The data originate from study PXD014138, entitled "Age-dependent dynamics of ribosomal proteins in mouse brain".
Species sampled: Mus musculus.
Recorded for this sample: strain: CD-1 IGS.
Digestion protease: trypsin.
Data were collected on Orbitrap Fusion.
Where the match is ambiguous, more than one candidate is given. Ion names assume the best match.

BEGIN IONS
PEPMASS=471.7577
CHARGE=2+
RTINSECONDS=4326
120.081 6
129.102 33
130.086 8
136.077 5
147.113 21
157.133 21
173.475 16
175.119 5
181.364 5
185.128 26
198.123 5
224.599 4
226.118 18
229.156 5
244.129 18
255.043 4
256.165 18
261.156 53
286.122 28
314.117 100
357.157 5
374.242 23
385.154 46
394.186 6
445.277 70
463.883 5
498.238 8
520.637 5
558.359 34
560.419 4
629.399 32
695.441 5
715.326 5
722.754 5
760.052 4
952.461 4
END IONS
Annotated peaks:
147.11 → y1 +K
261.16 → y2 +N
374.24 → y3 +L
445.28 → y4 +A
558.36 → y5 +L
629.40 → y6 +A
314.12 → b3 +C[Pyro-carbamidomethyl]GL
385.15 → b4 +A
498.24 → b5 +L
129.10 → y1-H2O
130.09 → y1-NH3
244.13 → y2-NH3
286.12 → a3
357.16 → a4
157.13 → LA-CO internal
185.13 → LA internal
256.17 → ALA internal
Ranking:
- C[Pyro-carbamidomethyl]GLALALNK	0.70
Measured neutral mass: 941.501 Da